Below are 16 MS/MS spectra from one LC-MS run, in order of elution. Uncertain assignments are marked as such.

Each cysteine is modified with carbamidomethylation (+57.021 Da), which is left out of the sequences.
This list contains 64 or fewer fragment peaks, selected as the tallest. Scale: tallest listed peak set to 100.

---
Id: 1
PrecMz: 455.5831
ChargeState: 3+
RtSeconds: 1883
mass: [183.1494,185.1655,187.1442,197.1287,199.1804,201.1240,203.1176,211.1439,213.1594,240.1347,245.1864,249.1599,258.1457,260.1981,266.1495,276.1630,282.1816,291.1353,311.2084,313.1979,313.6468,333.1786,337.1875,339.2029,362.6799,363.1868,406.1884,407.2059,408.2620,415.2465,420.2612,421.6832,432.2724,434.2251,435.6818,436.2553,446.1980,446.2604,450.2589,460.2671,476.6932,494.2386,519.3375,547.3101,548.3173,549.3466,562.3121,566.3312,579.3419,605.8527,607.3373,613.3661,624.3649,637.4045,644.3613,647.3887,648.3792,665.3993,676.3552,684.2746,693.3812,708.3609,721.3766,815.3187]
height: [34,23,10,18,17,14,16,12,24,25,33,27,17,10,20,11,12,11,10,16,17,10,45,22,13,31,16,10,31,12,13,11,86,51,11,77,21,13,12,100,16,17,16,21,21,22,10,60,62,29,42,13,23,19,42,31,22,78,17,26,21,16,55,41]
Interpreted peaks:
y2-H2O: 258.1457
int. PIA: 282.1816
b3: 313.1979
y3: 363.1868
a4: 432.2724
y4: 434.2251
b4: 460.2671
y5: 547.3101
a5: 579.3419
b5: 607.3373
y6: 644.3613
a6: 693.3812
b6: 721.3766
Rank 1: RVGFFNPIASEK
Reliability: very strong, 99%
Chemical formula: C63H97N17O17 | Precursor mass error: +1.9 ppm | Cleavages seen: 7 of 11

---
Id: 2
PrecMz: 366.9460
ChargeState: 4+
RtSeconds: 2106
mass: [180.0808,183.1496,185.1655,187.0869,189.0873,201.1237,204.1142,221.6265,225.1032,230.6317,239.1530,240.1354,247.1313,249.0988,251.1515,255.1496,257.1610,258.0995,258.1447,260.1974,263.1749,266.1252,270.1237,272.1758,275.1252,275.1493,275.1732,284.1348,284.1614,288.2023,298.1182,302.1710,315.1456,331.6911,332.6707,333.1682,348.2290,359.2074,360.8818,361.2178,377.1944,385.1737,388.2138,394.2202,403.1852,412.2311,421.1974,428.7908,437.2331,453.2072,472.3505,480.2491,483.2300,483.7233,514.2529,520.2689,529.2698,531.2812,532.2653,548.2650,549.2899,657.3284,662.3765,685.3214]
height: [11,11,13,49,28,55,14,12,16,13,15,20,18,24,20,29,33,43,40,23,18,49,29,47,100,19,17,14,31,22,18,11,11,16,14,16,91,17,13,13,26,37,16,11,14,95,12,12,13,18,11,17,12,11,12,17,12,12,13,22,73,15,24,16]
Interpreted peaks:
b2: 189.0873
y2-H2O: 257.1610
y2-NH3: 258.1447
y4++: 275.1493
y2: 275.1732
b3-H2O: 284.1614
b3: 302.1710
y5++: 331.6911
y3-H2O: 394.2202
int. HHQ: 403.1852
y3: 412.2311
int. WIH: 437.2331
y7-NH3++: 480.2491
y4-H2O: 531.2812
y4-NH3: 532.2653
y4: 549.2899
y5: 662.3765
Rank 1: TSIWQWIHHQK selected as M+1
Reliability: very strong, 99%
Chemical formula: C69H98N20O16 | Cleavages seen: 6 of 10

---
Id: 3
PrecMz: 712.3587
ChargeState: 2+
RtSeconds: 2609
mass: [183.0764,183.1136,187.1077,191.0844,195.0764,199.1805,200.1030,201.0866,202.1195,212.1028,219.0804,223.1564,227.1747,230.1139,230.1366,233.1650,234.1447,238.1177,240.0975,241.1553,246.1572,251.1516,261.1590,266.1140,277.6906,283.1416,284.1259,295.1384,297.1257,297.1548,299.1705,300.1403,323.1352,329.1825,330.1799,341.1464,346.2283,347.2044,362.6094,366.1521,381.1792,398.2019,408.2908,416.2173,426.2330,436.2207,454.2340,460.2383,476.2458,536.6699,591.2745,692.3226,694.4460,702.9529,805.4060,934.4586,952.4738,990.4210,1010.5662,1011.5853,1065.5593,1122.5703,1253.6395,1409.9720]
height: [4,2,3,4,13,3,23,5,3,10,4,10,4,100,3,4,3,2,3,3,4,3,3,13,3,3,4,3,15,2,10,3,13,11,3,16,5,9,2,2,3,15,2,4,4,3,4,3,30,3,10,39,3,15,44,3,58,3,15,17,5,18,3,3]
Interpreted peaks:
b2-H2O: 183.0764
b2: 201.0866
int. ATG-H2O: 212.1028
int. ATG: 230.1139
int. LF-CO: 233.1650
y2: 246.1572
int. LF: 261.1590
b3-H2O: 284.1259
y3-NH3: 330.1799
b4-H2O: 341.1464
y3: 347.2044
b5-H2O: 454.2340
y4: 476.2458
y5: 591.2745
y6: 692.3226
y7: 805.4060
y8-H2O: 934.4586
y8: 952.4738
y9: 1065.5593
y10: 1122.5703
Rank 1: EATGLFLTDETAR
Reliability: very strong, 99%
Chemical formula: C61H98N16O23 | Precursor mass error: +2.6 ppm | Cleavages seen: 10 of 12

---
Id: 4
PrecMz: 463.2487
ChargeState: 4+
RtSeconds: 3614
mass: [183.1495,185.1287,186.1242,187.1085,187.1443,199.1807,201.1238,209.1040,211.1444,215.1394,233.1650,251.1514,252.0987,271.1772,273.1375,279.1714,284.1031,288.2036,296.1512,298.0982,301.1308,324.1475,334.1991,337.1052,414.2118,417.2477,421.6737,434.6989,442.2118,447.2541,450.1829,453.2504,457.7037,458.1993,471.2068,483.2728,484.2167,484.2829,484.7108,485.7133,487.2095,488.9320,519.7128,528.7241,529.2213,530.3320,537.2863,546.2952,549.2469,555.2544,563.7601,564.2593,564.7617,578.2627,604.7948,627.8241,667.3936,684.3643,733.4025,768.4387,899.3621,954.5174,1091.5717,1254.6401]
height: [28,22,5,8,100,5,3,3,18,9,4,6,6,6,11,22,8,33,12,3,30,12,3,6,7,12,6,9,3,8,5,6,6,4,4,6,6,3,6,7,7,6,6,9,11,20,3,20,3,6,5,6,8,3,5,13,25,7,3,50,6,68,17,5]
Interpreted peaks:
int. PL-CO: 183.1495
a2: 187.1443
int. PL: 211.1444
b2: 215.1394
int. HL: 251.1514
y2-NH3: 271.1772
int. YH-CO: 273.1375
y2: 288.2036
int. HW-CO: 296.1512
int. YH: 301.1308
int. HW: 324.1475
y5++: 334.1991
int. LYH: 414.2118
y3: 417.2477
int. YHW: 487.2095
y11+++: 488.9320
y4: 530.3320
y8-H2O++: 537.2863
y8++: 546.2952
y9++: 627.8241
y5: 667.3936
y10++: 684.3643
y6: 768.4387
y7: 954.5174
y8: 1091.5717
y9: 1254.6401
Rank 1: TIGNPLYHWTHLELR
Reliability: very strong, 99%
Chemical formula: C86H128N24O22 | Precursor mass error: +1.2 ppm | Cleavages seen: 11 of 14

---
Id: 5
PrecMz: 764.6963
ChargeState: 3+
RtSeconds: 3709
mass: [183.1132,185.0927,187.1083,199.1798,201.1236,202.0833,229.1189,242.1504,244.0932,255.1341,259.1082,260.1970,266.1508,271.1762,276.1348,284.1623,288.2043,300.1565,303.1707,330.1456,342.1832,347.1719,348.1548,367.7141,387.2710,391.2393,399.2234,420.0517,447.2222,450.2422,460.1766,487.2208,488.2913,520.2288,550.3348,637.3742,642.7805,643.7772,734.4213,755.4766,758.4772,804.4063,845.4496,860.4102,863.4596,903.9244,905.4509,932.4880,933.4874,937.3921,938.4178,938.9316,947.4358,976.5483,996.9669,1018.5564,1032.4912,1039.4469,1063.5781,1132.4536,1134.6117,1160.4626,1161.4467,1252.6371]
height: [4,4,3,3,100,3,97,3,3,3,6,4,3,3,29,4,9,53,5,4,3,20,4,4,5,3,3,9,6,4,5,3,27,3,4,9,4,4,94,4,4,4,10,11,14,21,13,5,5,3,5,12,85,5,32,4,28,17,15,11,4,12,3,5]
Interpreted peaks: -
Rank 1: no peptide assigned

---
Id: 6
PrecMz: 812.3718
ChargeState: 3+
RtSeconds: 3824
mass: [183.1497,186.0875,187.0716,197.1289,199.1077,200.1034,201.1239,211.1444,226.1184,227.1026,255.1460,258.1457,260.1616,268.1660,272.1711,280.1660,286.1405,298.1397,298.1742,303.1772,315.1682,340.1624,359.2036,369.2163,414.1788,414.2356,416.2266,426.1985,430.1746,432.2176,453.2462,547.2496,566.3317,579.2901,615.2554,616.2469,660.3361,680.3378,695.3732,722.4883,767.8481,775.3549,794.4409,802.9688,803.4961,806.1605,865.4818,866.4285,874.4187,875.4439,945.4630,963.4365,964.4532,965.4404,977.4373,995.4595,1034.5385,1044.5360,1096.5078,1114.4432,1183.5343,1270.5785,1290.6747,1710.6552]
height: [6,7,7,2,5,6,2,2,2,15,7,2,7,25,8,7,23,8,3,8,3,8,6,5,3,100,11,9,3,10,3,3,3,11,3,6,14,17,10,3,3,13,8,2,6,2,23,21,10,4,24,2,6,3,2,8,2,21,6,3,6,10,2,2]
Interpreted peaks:
b2: 186.0875
y4-NH3++: 200.1034
y2-NH3: 255.1460
y2: 272.1711
int. PLS-H2O: 280.1660
int. PLS: 298.1742
y3: 359.2036
int. APLS: 369.2163
y4: 416.2266
y5: 579.2901
b7-H2O: 615.2554
b7-NH3: 616.2469
y6: 680.3378
y8: 995.4595
y9: 1096.5078
y10: 1183.5343
y11: 1270.5785
Rank 1: NASGTMAPLSAYSSTEWTYGSPR selected as M+1
Reliability: very strong, 99%
Chemical formula: C105H156N28O37S | Cleavages seen: 10 of 22

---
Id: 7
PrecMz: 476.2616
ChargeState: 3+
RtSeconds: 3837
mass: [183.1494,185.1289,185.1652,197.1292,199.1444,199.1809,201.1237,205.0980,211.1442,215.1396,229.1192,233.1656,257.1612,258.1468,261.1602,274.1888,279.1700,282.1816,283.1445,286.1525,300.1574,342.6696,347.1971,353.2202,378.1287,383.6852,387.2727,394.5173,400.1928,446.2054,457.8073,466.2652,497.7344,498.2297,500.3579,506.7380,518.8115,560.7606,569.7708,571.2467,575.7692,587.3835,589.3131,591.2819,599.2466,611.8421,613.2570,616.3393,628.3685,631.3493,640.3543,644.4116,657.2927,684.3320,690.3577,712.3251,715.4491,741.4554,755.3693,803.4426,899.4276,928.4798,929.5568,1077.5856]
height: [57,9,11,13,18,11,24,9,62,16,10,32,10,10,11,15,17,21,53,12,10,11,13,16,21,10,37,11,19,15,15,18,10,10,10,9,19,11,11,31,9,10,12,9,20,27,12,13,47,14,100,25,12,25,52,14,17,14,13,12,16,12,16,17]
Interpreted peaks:
b2: 205.0980
y2-NH3: 257.1612
int. GSI: 258.1468
y2: 274.1888
y3: 387.2727
y4: 500.3579
a6: 571.2467
b6: 599.2466
y12++: 611.8421
y13-H2O++: 631.3493
y13++: 640.3543
y6: 644.4116
a7: 684.3320
b7: 712.3251
y7: 715.4491
Rank 1: FGGESVLAGSIIVR and a sodium ion in place of a proton (+21.982 Da), position not fixed by the fragments
Reliability: strong, 90%

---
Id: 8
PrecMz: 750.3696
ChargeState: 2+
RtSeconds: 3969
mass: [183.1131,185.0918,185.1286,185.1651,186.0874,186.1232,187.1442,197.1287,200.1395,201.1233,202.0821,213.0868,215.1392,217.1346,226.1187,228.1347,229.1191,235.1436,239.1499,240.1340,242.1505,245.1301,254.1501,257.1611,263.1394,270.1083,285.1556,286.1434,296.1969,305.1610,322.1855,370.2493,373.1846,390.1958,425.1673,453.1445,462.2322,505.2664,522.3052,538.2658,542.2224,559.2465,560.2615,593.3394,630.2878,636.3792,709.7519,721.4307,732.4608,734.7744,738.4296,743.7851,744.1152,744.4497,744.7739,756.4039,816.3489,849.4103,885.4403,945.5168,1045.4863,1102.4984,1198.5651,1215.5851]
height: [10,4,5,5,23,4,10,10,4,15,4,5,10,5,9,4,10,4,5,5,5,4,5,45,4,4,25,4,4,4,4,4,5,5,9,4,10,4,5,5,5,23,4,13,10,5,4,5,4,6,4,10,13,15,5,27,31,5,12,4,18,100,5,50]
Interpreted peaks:
int. SI-H2O: 183.1131
b3: 186.0874
int. SI: 201.1233
int. AGV: 228.1347
a4: 257.1611
b4: 285.1556
y2-NH3: 305.1610
y2: 322.1855
int. CEY: 453.1445
y4: 522.3052
y5: 593.3394
y6: 756.4039
y7: 885.4403
y8: 1045.4863
y9: 1102.4984
y10-NH3: 1198.5651
y10: 1215.5851
Rank 1: GAGVIGCEYASIFR
Reliability: very strong, 99%
Chemical formula: C66H102N18O20S | Precursor mass error: +0.5 ppm | Cleavages seen: 9 of 13

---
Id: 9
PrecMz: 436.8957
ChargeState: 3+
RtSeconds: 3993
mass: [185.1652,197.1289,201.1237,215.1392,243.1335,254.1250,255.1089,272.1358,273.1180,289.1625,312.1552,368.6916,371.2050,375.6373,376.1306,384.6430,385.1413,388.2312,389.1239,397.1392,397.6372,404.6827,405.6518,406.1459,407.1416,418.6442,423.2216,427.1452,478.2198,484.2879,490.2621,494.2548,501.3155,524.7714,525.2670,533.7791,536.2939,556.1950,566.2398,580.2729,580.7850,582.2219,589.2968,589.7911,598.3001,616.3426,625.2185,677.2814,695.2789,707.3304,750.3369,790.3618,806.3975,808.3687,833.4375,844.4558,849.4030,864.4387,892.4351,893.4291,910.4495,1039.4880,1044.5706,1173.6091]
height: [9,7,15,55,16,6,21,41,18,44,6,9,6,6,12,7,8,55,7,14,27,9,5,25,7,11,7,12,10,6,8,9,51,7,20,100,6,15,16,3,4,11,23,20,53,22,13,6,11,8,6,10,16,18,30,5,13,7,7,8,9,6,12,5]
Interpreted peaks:
int. SL: 201.1237
a2: 215.1392
b2: 243.1335
y2-NH3: 272.1358
y2: 289.1625
b3-H2O: 312.1552
y3-NH3: 371.2050
y3: 388.2312
y4-NH3: 484.2879
y8++: 490.2621
y4: 501.3155
y9-H2O++: 524.7714
y9-NH3++: 525.2670
y9++: 533.7791
y10-H2O++: 589.2968
y10-NH3++: 589.7911
y10++: 598.3001
y5: 616.3426
y6-NH3: 750.3369
b7-H2O: 790.3618
b7: 808.3687
y7-NH3: 849.4030
Rank 1: LESLVEDLVNR with a sodium ion in place of a proton (+21.982 Da) (unlocalised)
Reliability: strong, 90%

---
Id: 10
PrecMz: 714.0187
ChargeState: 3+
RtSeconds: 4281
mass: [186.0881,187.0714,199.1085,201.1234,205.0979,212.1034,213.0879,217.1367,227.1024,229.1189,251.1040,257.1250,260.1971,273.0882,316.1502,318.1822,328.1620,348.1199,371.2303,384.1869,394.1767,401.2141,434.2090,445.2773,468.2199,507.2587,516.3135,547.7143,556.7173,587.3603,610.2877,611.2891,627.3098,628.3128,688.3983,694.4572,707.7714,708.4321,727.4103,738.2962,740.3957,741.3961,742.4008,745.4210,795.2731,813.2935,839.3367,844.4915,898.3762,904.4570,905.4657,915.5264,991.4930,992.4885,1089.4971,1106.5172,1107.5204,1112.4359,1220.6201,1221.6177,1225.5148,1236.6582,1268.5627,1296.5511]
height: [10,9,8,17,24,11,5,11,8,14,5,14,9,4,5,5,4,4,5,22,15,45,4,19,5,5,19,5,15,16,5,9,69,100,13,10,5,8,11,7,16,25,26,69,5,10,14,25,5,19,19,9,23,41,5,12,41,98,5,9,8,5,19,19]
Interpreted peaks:
int. AGQ: 257.1250
y2: 260.1971
int. AAGQ: 328.1620
y3-NH3: 371.2303
y4: 445.2773
y5: 516.3135
y7: 688.3983
y8-H2O: 727.4103
y8: 745.4210
b8-H2O: 795.2731
b8: 813.2935
y9: 844.4915
y10: 915.5264
b11: 1112.4359
b12: 1225.5148
a13: 1268.5627
b13: 1296.5511
Rank 1: SGETEDATIADLAVGTAAGQIK and a sodium ion in place of a proton (+21.982 Da), position not fixed by the fragments
Reliability: weak, 40%
Also possible: another sequence or form, weak, 60%

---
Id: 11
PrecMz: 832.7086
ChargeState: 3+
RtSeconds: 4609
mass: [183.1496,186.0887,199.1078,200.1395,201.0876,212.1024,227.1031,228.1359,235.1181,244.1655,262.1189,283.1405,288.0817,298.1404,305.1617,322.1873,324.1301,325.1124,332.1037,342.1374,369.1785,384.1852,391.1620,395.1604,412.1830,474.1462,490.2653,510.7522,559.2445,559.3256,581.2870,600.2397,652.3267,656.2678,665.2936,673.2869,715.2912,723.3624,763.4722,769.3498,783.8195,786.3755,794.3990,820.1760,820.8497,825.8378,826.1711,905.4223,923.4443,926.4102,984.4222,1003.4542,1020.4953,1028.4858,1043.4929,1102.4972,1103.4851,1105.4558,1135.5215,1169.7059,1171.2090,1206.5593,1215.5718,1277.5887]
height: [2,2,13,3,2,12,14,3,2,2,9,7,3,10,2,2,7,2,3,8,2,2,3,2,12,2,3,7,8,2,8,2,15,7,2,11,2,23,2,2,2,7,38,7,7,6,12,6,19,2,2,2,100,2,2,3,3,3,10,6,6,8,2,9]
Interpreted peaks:
int. NA: 186.0887
int. TP: 199.1078
int. NI-CO: 200.1395
int. AE: 201.0876
int. PN: 212.1024
int. PE: 227.1031
int. NI: 228.1359
int. FN: 262.1189
int. PNA: 283.1405
int. PEA: 298.1404
y2-NH3: 305.1617
y2: 322.1873
b3: 332.1037
int. PEAA: 369.1785
int. EFN: 391.1620
int. PNAE: 412.1830
y9++: 510.7522
y4: 581.2870
y5: 652.3267
b7: 715.2912
y6: 723.3624
y7: 794.3990
y8-H2O: 905.4223
y8: 923.4443
y9: 1020.4953
y10: 1135.5215
y11: 1206.5593
y12: 1277.5887
Rank 1: GNCTPNAEFNIAADPEAAACVFR selected as M+1
Reliability: very strong, 98%
Chemical formula: C105H159N31O36S2 | Cleavages seen: 12 of 22

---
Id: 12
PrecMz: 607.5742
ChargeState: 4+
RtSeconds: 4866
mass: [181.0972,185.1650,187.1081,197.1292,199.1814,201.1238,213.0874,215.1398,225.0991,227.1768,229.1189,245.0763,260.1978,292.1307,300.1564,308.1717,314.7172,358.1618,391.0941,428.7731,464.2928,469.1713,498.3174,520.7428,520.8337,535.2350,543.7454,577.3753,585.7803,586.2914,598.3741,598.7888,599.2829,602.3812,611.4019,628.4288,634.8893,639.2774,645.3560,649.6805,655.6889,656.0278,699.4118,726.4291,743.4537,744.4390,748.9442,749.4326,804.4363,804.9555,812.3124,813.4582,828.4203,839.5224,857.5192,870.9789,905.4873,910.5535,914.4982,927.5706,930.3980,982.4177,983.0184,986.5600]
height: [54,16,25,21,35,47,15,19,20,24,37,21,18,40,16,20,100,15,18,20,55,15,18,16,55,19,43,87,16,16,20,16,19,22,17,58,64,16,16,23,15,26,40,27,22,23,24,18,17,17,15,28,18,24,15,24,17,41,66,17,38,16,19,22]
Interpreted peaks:
int. IL-CO: 199.1814
int. EV-CO: 201.1238
int. HS: 225.0991
int. IL: 227.1768
int. EV: 229.1189
int. DE: 245.0763
b2: 292.1307
int. ALD: 300.1564
int. AVH: 308.1717
y5++: 314.7172
int. EVE: 358.1618
y7++: 428.7731
y8++: 464.2928
int. HSDE: 469.1713
y4-NH3: 498.3174
y9++: 520.8337
y10++: 577.3753
y5-NH3: 611.4019
y5: 628.4288
y11++: 634.8893
y17+++: 655.6889
y17+++ 13C: 656.0278
y12++: 699.4118
y6-NH3: 726.4291
y6: 743.4537
y13++: 748.9442
y14-NH3++: 804.9555
y14++: 813.4582
y7-NH3: 839.5224
y15++: 870.9789
y16-H2O++: 905.4873
y8-NH3: 910.5535
y16++: 914.4982
y8: 927.5706
b8: 930.3980
y17++: 983.0184
Rank 1: YQAVHSDEVEDILALDIALRR selected as M+1
Reliability: very strong, 99%
Chemical formula: C106H172N30O35 | Cleavages seen: 14 of 20

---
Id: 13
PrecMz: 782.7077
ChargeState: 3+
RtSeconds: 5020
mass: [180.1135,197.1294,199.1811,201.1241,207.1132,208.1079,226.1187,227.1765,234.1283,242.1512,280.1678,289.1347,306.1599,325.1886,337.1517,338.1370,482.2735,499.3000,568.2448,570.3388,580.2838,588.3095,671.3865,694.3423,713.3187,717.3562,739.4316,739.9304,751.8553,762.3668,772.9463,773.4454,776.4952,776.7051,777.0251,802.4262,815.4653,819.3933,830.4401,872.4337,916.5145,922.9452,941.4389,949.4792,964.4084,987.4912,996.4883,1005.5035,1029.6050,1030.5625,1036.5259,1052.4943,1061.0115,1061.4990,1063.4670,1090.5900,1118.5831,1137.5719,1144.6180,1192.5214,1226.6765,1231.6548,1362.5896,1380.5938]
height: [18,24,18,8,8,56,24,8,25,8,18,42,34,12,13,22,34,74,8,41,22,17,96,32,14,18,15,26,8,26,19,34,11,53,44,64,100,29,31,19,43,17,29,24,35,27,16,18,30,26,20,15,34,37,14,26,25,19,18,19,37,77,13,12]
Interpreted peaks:
b2-H2O: 208.1079
b2: 226.1187
int. QI: 242.1512
int. PQV: 325.1886
b3-H2O: 337.1517
b3-NH3: 338.1370
y4-NH3: 482.2735
y4: 499.3000
y5: 570.3388
y6: 671.3865
y12++: 694.3423
b6-H2O: 713.3187
y13++: 751.8553
prec-H2O+++: 776.7051
prec-NH3+++: 777.0251
y7: 802.4262
y15++: 872.4337
y16++: 922.9452
b8-H2O: 941.4389
y8: 949.4792
y17-H2O++: 987.4912
y17++: 996.4883
y9: 1036.5259
y18-NH3++: 1052.4943
y18++: 1061.0115
y10: 1137.5719
b10-NH3: 1192.5214
b12-NH3: 1380.5938
Rank 1: QPEFTQIDVETSFMTAPQVR with a sodium ion in place of a proton (+21.982 Da); the site is not settled
Reliability: strong, 90%

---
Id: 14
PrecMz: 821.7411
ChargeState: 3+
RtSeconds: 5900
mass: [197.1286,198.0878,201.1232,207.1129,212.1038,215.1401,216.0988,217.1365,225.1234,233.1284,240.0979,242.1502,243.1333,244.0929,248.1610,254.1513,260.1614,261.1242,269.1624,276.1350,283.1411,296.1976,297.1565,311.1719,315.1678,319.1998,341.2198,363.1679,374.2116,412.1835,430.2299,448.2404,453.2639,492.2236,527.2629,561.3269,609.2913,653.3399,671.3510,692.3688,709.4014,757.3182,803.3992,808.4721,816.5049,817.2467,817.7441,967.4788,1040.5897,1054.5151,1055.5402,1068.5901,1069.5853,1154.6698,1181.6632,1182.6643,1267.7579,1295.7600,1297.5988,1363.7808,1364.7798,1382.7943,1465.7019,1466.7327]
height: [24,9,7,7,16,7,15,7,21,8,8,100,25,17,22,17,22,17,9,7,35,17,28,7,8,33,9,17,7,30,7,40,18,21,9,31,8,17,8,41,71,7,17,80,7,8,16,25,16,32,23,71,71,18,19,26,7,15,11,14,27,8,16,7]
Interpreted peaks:
b2-NH3: 225.1234
b2: 242.1502
y2: 248.1610
int. GPV: 254.1513
int. PAN: 283.1411
int. QVS-H2O: 297.1565
int. QVS: 315.1678
y3: 319.1998
b3: 341.2198
int. SFQ: 363.1679
int. PANE: 412.1835
y4-H2O: 430.2299
y4: 448.2404
y5: 561.3269
b6-H2O: 653.3399
b6: 671.3510
y6: 692.3688
y7-NH3: 803.3992
y8: 967.4788
y9: 1054.5151
y11: 1297.5988
y13: 1465.7019
Rank 1: LQVSWGPVMPANESFQMIEATK
Reliability: very strong, 99%
Chemical formula: C110H171N27O33S2 | Precursor mass error: +1.6 ppm | Cleavages seen: 12 of 21

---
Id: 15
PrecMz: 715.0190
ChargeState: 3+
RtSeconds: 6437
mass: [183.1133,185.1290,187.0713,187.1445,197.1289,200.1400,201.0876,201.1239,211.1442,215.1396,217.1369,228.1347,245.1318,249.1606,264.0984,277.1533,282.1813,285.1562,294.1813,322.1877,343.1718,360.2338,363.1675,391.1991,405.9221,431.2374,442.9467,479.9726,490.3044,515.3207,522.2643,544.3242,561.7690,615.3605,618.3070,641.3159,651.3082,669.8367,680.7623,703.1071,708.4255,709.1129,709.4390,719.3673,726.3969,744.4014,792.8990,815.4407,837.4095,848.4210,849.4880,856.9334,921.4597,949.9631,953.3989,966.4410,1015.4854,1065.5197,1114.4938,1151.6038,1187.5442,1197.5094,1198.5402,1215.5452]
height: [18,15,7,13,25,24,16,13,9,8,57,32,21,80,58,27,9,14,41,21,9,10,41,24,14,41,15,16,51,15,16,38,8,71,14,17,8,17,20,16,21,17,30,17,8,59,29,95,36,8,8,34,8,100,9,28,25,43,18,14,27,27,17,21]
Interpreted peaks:
int. VT-H2O: 183.1133
int. IA: 185.1290
int. GE: 187.0713
int. TI-CO: 187.1445
int. TI-H2O: 197.1289
int. AE: 201.0876
int. VT: 201.1239
int. TI: 215.1396
a2: 217.1369
b2: 245.1318
y3-NH3: 343.1718
y4: 431.2374
y5: 544.3242
y6: 615.3605
y13++: 669.8367
y14++: 719.3673
y7-H2O: 726.3969
y7: 744.4014
y15++: 792.8990
y8: 815.4407
y16-NH3++: 848.4210
y16++: 856.9334
y17++: 921.4597
y18++: 949.9631
y19++: 1015.4854
b10: 1114.4938
a11: 1187.5442
b11-H2O: 1197.5094
b11: 1215.5452
Rank 1: LMGEQFVTGETIAEALANAR and a sodium ion in place of a proton (+21.982 Da), position not fixed by the fragments
Reliability: strong, 90%

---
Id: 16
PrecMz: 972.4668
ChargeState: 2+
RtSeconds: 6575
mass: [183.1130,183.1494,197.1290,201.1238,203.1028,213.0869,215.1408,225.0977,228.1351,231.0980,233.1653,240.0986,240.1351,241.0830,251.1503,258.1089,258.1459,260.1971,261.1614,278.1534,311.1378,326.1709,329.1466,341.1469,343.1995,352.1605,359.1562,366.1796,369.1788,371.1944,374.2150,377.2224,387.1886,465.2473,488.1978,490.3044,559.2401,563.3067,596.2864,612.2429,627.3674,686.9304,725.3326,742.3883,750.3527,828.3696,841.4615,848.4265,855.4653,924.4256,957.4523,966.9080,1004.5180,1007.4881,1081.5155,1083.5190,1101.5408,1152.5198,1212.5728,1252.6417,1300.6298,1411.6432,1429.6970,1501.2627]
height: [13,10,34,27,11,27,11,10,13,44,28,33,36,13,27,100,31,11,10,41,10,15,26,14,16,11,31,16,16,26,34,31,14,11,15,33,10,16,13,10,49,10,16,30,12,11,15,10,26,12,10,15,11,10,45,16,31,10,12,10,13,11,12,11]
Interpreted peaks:
b2-H2O: 240.1351
b2: 258.1459
y2: 278.1534
int. QEA-H2O: 311.1378
int. QEA: 329.1466
int. TEQ-H2O: 341.1469
int. VDH: 352.1605
int. TEQ: 359.1562
int. DHL: 366.1796
b3-H2O: 369.1788
y3: 377.2224
b3: 387.1886
int. VDHL: 465.2473
int. TEQE: 488.1978
y4: 490.3044
y5: 627.3674
y6: 742.3883
y7: 841.4615
y9-H2O: 1083.5190
y9: 1101.5408
y10-NH3: 1212.5728
y11: 1300.6298
y12: 1429.6970
Rank 1: (+43.01)-ITEQEAQEMVDHLVMK
Reliability: strong, 85%
Also possible: another sequence or form, very weak, 15%
Chemical formula: C81H134N22O29S2 | Precursor mass error: +3.2 ppm | Cleavages seen: 11 of 15

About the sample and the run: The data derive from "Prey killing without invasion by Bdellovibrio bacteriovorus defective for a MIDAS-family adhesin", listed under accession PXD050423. The sample: organism: Escherichia coli prey with Bdellovibrio bacteriovorus predator; strain: B. bacteriovorus HD100 Δbd0875 on E. coli S17-1; material: empty bdelloplasts enriched by Percoll gradient; genotype: predator deletion of bd0875 (MIDAS adhesin). Digestion of the proteins employed trypsin. The instrument in this experiment was Q Exactive; ions were fragmented by HCD.